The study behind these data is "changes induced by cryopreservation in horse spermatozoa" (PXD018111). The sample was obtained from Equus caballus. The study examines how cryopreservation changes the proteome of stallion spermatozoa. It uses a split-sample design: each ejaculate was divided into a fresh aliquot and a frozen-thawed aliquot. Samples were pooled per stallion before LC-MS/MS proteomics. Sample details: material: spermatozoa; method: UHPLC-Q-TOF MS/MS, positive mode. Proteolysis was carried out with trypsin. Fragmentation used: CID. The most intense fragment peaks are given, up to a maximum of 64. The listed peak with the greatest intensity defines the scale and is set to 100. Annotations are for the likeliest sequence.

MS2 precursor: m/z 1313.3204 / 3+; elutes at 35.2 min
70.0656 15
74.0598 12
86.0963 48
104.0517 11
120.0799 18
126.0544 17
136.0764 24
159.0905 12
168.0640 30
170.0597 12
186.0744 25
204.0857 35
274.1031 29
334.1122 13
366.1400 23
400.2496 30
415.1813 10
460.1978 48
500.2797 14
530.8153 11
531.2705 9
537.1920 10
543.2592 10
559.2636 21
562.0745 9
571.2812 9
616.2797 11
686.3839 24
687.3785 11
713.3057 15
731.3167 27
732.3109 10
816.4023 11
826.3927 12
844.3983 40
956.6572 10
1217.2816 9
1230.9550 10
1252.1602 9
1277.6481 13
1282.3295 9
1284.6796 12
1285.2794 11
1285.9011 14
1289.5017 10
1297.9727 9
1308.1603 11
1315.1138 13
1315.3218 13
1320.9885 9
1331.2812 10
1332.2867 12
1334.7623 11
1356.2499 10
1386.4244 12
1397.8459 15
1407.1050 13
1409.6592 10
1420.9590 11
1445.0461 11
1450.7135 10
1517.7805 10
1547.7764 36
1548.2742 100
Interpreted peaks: 686.3839 (y6+) | 1277.6481 (y22++) | 1547.7764 (y28++) | 460.1978 (b3+ +SWW) | 559.2636 (b4+ +V) | 616.2797 (b5+ +G) | 731.3167 (b6+ +D) | 844.3983 (b7+ +I) | 500.2797 (y4-H2O+) | 713.3057 (b6-H2O+) | 826.3927 (b7-H2O+) | 531.2705 (a4+) | 816.4023 (a7+) | 70.0656 (P immonium) | 74.0598 (T immonium) | 86.0963 (L/I immonium) | 104.0517 (M immonium) | 159.0905 (W immonium) | 1548.2742 (y28++ M+1)
Candidates:
1. SWWVGDIPVSGSLLTDWSQDTMNELHLAIPAEITR (60%)
Neutral mass: 3936.939 Da